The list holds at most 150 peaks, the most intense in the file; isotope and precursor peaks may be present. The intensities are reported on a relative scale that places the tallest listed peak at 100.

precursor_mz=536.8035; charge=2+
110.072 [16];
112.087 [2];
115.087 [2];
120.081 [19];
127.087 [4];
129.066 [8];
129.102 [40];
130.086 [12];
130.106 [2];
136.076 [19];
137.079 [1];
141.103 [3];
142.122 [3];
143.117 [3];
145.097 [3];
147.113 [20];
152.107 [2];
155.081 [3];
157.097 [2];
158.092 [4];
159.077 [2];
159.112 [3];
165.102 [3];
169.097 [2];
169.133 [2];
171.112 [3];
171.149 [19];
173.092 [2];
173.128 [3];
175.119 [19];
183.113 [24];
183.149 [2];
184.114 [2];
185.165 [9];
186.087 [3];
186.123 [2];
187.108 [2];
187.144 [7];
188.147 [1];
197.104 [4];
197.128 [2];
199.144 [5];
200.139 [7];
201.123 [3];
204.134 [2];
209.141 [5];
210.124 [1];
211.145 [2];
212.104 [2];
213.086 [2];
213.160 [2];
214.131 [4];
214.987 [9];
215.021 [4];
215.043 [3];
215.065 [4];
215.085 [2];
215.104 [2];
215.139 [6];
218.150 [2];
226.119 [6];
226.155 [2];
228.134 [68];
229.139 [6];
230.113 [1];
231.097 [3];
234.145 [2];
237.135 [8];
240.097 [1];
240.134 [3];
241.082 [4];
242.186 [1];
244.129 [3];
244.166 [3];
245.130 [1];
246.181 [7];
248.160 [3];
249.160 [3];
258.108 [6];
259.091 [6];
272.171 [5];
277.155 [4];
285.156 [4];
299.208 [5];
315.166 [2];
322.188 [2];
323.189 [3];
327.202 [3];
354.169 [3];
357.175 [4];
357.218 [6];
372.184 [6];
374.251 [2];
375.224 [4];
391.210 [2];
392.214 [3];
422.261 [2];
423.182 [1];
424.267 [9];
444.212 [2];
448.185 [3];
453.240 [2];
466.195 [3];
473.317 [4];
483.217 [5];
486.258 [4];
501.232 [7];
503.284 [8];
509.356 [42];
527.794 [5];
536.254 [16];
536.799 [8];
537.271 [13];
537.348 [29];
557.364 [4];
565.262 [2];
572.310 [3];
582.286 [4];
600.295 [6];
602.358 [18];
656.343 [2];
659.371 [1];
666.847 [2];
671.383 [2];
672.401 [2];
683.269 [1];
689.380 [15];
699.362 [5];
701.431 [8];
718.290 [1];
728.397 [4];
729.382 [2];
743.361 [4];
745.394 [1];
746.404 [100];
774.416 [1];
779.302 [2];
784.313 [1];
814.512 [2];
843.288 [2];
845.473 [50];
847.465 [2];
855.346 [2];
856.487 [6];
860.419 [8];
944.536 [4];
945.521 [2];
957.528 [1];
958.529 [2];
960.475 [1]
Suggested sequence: GAVVGSVQEVK, very high
Modifications: none
Molecular formula: C46H81N13O16
Calculated monoisotopic mass: 1071.5924 Da
Mass error: +0.0 ppm
Explained intensity: 46%
Cleavages seen: 8 of 10
Stretches of unproven order: G1-A2, S6-V7
Interpreted peaks: 147.11 [y1+], 246.18 [y2+], 375.22 [y3+], 503.28 [y4+], 689.38 [y6+], 746.40 [y7+], 845.47 [y8+], 944.54 [y9+], 129.07 [b2+], 228.13 [b3+], 327.20 [b4+], 129.10 [y1-H2O+], 130.09 [y1-NH3+], 486.26 [y4-NH3+], 728.40 [y7-H2O+], 729.38 [y7-NH3+], 210.12 [b3-H2O+], 200.14 [a3+], 299.21 [a4+], 527.79 [prec-H2O++], 536.80 [prec++], 143.12 [int AV-CO], 157.10 [int VG], 159.11 [int SV-CO], 169.10 [int SV-H2O], 171.11 [int AV], 171.15 [int VV-CO], 187.11 [int SV], 199.14 [int VV], 226.12 [int VGS-H2O], 230.11 [int QE-CO], 240.10 [int QE-H2O], 244.13 [int VGS], 258.11 [int QE], 315.17 [int SVQ], 357.18 [int VQE], 444.21 [int SVQE], 130.11 [y1-H2O+ M+1], 229.14 [b3+ M+1]

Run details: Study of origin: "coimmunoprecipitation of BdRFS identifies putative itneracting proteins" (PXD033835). The sample analysed here came from Brachypodium distachyon. Sample details: material: leaf; health: healthy; extract: co-immunoprecipitation eluate, in-gel trypsin digest. Digest: trypsin. The experiment used Q Exactive HF as its mass spectrometer. Fragment peaks have been charge-reduced to 1+ wherever their charge could be determined.